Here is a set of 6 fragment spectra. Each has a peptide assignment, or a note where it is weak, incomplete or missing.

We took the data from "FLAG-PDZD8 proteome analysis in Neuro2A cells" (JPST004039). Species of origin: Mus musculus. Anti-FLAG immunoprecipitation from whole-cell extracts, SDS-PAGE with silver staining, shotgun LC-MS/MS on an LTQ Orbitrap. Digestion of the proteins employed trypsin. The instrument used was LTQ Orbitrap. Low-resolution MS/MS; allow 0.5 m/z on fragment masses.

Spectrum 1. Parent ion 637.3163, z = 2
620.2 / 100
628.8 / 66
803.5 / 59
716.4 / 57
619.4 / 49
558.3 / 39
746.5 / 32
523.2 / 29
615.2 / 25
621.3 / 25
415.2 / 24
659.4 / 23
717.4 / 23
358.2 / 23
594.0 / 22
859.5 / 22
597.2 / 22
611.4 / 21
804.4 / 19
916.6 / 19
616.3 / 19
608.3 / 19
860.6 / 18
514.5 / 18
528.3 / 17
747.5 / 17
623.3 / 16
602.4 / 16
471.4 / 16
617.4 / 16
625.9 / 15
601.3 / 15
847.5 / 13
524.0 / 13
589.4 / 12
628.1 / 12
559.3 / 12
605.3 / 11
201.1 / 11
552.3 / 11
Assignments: {"y(5)": 619.4, "y(6)": 716.4, "y(7)": 803.5, "y(8)": 916.6, "b(3)": 358.2, "b(4)": 471.4, "b(5)": 558.3, "a(2)": 201.1, "b(5)+i": 559.3, "y(6)+i": 717.4, "y(7)+i": 804.4}
Rank 1: DIELSPE(cam)AQSK - likely

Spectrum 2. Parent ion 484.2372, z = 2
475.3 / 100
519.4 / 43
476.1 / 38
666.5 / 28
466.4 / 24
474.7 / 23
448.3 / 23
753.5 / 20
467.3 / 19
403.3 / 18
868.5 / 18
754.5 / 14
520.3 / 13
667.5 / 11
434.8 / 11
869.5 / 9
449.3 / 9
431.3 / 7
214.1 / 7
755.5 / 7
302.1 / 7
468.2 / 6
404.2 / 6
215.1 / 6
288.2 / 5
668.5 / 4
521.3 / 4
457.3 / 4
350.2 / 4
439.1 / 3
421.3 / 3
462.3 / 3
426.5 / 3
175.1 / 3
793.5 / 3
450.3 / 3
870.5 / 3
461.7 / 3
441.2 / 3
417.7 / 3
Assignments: {"y(1)": 175.1, "y(2)": 288.2, "y(3)": 448.3, "y(4)": 519.4, "y(5)": 666.5, "y(6)": 753.5, "y(7)": 868.5, "y(7)^2": 434.8, "b(3)": 302.1, "b(7)": 793.5, "a(4)": 421.3, "precursor-H2O^2": 475.3, "y(5)+i": 667.5, "y(7)+i": 869.5}
Rank 1: VN(deam)SFAC(cam)LR - near certain
Formula: C41H66N12O13S | Explained intensity: 55%

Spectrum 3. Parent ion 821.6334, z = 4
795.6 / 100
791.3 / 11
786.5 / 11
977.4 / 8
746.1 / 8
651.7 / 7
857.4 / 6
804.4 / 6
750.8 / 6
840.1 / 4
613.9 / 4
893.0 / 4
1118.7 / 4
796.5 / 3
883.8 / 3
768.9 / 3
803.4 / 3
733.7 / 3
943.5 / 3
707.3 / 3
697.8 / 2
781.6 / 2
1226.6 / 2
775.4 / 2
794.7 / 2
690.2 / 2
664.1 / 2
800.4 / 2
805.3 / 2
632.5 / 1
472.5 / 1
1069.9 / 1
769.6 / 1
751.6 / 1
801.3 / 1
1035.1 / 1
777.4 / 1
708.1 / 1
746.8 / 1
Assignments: {"y(15)^2": 803.4, "b(9)": 943.5, "b(12)": 1226.6, "b(12)^2": 613.9, "b(14)^2": 697.8, "b(16)^2": 768.9, "b(17)^2": 804.4, "b(18)^2": 840.1, "b(19)^2": 883.8, "b(17)-H2O^2": 795.6}
Rank 1: LAKVEGEESPADPAAAAASSNSD(cam)GGNPVAMQER - long shot or LAKVEGEESPADPAAAAASSNSDGGNPVAMQE(cam)R - long shot or LAKVEGEESPADPAAAAASSNSDGGNPVAM(cam)QER - long shot
Positional isomers that this scan does not fully resolve.

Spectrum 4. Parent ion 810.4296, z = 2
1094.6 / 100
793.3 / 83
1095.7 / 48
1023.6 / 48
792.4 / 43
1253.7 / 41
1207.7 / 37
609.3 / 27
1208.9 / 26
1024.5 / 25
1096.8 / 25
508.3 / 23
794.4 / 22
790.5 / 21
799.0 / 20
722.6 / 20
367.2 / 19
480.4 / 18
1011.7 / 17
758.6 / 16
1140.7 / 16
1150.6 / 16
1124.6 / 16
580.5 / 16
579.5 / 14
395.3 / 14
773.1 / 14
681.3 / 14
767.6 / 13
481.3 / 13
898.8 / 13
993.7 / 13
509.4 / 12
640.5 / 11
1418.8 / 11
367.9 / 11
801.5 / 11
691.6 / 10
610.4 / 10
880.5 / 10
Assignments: {"y(3)": 367.2, "y(4)": 480.4, "y(5)": 609.3, "y(6)": 722.6, "y(8)": 1023.6, "y(9)": 1094.6, "y(10)": 1207.7, "b(9)": 1011.7, "b(10)": 1140.7, "b(11)": 1253.7, "b(4)-H2O": 395.3, "b(5)-H2O": 508.3, "b(6)-H2O": 579.5, "b(8)-H2O": 880.5, "b(9)-H2O": 993.7, "precursor-H2O^2": 801.5, "y(5)+i": 610.4, "y(8)+i": 1024.5, "y(9)+i": 1095.7, "y(10)+i": 1208.9}
Rank 1: EIGLLAD(cam)EIEIYGK - toss-up or EIGLLADE(cam)IEIYGK - long shot
Positional isomers that this scan does not fully resolve.

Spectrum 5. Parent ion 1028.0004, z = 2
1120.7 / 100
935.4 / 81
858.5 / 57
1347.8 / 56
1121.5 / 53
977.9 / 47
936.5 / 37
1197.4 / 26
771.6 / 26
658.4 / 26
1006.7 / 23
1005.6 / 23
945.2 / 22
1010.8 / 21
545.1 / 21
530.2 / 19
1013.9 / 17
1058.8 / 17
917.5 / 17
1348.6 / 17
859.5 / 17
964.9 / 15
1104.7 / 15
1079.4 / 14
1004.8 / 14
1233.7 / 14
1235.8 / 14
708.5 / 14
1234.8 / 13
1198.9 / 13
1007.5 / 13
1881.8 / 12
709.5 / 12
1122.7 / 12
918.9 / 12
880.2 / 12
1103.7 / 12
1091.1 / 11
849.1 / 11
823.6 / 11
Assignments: {"y(4)": 530.2, "y(5)": 658.4, "y(6)": 771.6, "y(7)": 858.5, "y(8)": 1005.6, "y(9)": 1120.7, "y(10)": 1233.7, "y(11)": 1347.8, "y(13)^2": 849.1, "b(4)": 545.1, "b(5)": 708.5, "b(7)": 935.4, "b(9)": 1197.4, "b(7)-H2O": 917.5, "y(7)+i": 859.5, "b(7)+i": 936.5, "y(9)+i": 1121.5, "y(10)+i": 1234.8, "y(11)+i": 1348.6}
Rank 1: (cam)-TAEWYNIDFSLQNQLR - toss-up or TAE(cam)WYNIDFSLQNQLR - long shot
Positional isomers that this scan does not fully resolve.

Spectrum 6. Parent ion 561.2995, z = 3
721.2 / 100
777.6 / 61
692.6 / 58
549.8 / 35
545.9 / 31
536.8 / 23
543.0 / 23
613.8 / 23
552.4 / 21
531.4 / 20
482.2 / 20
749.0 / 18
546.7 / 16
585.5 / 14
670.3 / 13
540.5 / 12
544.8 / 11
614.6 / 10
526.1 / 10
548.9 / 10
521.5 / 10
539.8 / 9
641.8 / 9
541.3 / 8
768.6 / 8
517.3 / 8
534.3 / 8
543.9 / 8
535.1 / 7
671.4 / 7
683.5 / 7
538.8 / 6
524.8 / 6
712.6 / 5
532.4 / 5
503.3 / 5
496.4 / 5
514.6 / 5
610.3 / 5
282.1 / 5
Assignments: {"y(4)": 482.2, "y(5)": 610.3, "y(9)^2": 521.5, "y(10)^2": 585.5, "y(11)^2": 613.8, "y(12)^2": 670.3, "y(13)^2": 721.2, "y(14)^2": 777.6, "b(10)^2": 536.8, "b(5)-NH3": 496.4}
Rank 1: KITIGQGSTE(cam)KGYSR - toss-up